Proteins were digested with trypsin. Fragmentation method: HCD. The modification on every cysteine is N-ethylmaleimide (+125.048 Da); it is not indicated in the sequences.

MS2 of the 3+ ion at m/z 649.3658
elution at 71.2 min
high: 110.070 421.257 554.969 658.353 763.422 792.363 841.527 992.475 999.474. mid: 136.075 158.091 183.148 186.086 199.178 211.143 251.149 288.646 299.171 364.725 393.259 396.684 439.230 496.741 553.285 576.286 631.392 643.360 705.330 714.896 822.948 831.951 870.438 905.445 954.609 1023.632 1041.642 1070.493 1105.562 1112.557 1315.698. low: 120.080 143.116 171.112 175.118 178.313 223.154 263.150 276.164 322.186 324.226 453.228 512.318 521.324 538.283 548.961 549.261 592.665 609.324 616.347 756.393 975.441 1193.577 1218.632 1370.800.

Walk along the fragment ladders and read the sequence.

Precursor (3+) at m/z 649.3658: neutral mass 1945.076 Da.

y series (read from the C-terminus; start 19.018, water plus a proton):
y1 175.118: +156.100 = R
y2 276.164: +101.046 = T
y3 439.230: +163.066 = Y
y4 576.286: +137.056 = H
y5 705.330: +129.044 = E
y6 792.363: +87.033 = S
y7 905.445: +113.082 = L/I
y8 992.475: +87.030 = S
y9 1105.562: +113.087 = L/I
y10 1218.632: +113.070 = L/I
y11 1315.698: +97.066 = P
Beyond the last y ion, up to the whole peptide (MH+): 630.38 = a gap that this step does not resolve

b ladder from the N-terminus, baseline proton = 1.007:
b2 171.112: +170.105 = possibly A + V, or G + L/I
b4 421.257: +250.145 = possibly H + L/I
b6 631.392: +210.135 = possibly L/I + P
b8 841.527: +210.135 = possibly L/I + P
b9 954.609: +113.082 = L/I
b10 1041.642: +87.033 = S
b(n) 1370.800: +329.158 = a gap that this step does not resolve

Reading, N- to C-terminus: (170.105 Da)(250.145 Da)(210.135 Da)PLLSLSEHYTR (unresolved stretches are given as masses). L = Leu or Ile.

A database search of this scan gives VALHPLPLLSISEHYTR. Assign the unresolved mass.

170.105: VA, 170.106 by calculation
250.145: LH, 250.143 by calculation
210.135: PL, 210.137 by calculation
Calculated mass 1945.079 Da; observed 1945.076 Da.

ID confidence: 99%
Marked peaks:
- 175.118: y1
- 276.164: y2
- 439.230: y3
- 576.286: y4
- 288.646: y4^2
- 705.330: y5
- 792.363: y6
- 396.684: y6^2
- 905.445: y7
- 453.228: y7^2
- 992.475: y8
- 496.741: y8^2
- 1105.562: y9
- 553.285: y9^2
- 1218.632: y10
- 1315.698: y11
- 658.353: y11^2
- 714.896: y12^2
- 763.422: y13^2
- 831.951: y14^2
- 554.969: y14^3
- 592.665: y15^3
- 171.112: b2
- 421.257: b4
- 631.392: b6
- 364.725: b7^2
- 841.527: b8
- 954.609: b9
- 1041.642: b10
- 521.324: b10^2
- 1370.800: b13
- 158.091: y1-NH3
- 975.441: y8-NH3
- 822.948: y14-H2O^2
- 1023.632: b10-H2O
- 512.318: b10-H2O^2
- 143.116: a2
- 393.259: a4
- 643.360: precursor-H2O^3
- 183.148: int(PL-CO)
- 211.143: int(PL)
- 223.154: int(LH-CO)
- 251.149: int(LH)
- 322.186: int(ALH)
- 324.226: int(LPL)
- 110.070: imm H
- 136.075: imm Y